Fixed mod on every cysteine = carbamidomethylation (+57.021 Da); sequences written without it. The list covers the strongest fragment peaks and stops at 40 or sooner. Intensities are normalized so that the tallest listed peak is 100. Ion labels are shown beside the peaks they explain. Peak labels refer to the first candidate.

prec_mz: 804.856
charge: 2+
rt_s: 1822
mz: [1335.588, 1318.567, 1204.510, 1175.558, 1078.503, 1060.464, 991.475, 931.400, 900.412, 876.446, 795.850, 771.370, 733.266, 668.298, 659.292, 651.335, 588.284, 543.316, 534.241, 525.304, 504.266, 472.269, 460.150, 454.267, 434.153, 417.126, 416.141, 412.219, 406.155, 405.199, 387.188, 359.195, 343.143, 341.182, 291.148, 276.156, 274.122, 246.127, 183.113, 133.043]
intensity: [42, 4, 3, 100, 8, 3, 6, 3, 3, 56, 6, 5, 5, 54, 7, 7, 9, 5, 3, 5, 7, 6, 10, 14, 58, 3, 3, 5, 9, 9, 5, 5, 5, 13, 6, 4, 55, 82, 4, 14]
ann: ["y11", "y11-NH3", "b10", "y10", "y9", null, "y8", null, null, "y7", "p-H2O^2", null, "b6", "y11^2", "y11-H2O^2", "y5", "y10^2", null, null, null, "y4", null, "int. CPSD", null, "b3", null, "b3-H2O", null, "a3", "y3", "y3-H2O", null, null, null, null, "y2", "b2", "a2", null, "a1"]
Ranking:
1. CICPSDPQFVEEK (very high)
Mods: only the fixed ones; Monoisotopic mass: 1607.6960 Da; Intensity explained: 86%; Bond coverage: 9 of 12; Observed mass: 1607.697 Da; Stretches of unproven order: C1-I2, P7-Q8, E12-K13

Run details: Fragmentation technique: HCD. These are synthetic peptides, not a digest.